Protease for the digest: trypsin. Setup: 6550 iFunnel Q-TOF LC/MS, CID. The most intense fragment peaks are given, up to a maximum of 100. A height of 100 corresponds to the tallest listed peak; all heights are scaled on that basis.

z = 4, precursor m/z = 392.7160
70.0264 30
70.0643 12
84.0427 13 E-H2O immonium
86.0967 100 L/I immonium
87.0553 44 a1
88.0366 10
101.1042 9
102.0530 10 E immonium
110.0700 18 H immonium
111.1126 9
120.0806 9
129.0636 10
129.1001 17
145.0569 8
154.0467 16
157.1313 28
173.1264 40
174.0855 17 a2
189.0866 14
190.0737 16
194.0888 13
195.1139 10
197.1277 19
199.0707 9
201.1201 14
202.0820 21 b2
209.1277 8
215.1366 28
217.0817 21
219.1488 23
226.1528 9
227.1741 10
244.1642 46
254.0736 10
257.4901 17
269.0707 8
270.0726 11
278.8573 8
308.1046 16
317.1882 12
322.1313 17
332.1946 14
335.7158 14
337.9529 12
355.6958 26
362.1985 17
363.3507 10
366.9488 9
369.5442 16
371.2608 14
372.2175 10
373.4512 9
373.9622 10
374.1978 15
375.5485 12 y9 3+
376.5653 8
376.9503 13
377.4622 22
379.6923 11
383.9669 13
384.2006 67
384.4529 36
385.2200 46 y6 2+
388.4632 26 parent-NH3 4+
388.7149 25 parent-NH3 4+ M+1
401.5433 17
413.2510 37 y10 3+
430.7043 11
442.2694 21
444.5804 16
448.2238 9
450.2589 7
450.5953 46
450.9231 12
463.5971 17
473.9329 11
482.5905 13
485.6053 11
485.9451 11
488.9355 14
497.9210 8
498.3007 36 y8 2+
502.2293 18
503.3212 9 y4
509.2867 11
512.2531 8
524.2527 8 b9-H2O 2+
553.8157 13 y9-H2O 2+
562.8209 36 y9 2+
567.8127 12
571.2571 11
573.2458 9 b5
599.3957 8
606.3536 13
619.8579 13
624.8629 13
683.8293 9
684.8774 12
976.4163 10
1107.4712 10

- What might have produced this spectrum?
  NSELELLHESLKR (95%)